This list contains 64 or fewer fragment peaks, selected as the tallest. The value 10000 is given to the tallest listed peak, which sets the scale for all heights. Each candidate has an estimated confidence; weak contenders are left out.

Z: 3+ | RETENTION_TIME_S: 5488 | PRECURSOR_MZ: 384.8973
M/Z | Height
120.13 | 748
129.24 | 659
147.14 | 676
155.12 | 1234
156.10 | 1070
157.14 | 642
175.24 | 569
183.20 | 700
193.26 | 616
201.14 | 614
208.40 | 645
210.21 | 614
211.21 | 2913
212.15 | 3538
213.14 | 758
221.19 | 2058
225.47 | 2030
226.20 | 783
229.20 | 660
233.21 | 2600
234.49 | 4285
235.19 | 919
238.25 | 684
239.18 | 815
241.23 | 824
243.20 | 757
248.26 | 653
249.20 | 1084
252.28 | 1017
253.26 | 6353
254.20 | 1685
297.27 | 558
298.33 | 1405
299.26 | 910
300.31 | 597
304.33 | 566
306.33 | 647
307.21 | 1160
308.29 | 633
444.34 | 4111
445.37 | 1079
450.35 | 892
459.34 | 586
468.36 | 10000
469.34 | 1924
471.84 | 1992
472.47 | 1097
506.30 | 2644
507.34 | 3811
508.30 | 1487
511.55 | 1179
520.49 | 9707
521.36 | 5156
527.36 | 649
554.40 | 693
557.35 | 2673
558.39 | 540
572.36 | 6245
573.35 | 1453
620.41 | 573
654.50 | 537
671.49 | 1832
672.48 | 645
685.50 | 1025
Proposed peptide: LPTLFIPSHK
Estimated confidence: 95%
Runners-up: none close
Modifications: none; Mass error: -0.2 ppm
Peak identities:
F immonium 120.13
y(1) 147.14
a(2) 183.20
b(2)-H2O 193.26
b(2) 211.21
y(4)-H2O 450.35
y(4) 468.36
y(4) isotope 469.34
y(8)++ 471.84
y(9)++ 520.49
b(5)-H2O 554.40
b(5) 572.36
b(5) isotope 573.35
b(6) 685.50

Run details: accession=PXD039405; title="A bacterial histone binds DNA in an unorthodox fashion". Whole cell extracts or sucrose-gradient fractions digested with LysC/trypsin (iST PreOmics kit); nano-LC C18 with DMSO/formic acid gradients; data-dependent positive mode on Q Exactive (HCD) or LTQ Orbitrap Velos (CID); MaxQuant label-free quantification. The peptides result from digestion with trypsin. These are CID spectra. Low-resolution MS/MS; allow 0.5 m/z on fragment masses.